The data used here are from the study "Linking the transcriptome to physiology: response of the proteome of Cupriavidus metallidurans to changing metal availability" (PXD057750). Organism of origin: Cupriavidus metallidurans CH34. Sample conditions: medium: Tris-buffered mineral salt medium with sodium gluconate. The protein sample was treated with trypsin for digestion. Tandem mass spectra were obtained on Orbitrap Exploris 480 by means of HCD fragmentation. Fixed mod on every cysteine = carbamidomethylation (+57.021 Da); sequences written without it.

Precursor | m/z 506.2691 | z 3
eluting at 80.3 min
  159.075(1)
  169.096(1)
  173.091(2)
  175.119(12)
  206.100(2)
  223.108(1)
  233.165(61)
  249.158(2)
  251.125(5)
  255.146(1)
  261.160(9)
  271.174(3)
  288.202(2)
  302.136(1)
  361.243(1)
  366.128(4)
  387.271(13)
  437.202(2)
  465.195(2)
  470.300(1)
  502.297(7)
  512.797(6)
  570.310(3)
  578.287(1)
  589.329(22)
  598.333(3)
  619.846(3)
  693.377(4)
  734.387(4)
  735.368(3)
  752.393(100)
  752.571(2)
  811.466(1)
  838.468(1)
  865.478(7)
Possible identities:
1) MFVDGRPLELSPR - 90%
Monoisotopic mass: 1515.7868 Da | Precursor mass error: -0.9 ppm | Intensity explained: 10% | Backbone bonds with an ion: 6 of 12 | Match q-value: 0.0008 | Precursor neutral mass: 1515.785 Da | Order taken from the database: G5-R6, P7-P12
Labelled peaks:
  175.12 y1
  512.80 y9^2+
  693.38 y12^2+
  570.31 y10^2+
  619.85 y11^2+
  811.47 y7
  255.15 y2-NH3
Likely also present: FIYSDVLR, 2+, precursor 506.78. Ions: b2 261.16, y2 288.20, y3 387.27, y4 502.30, y5 589.33, y6 752.39, y7 865.48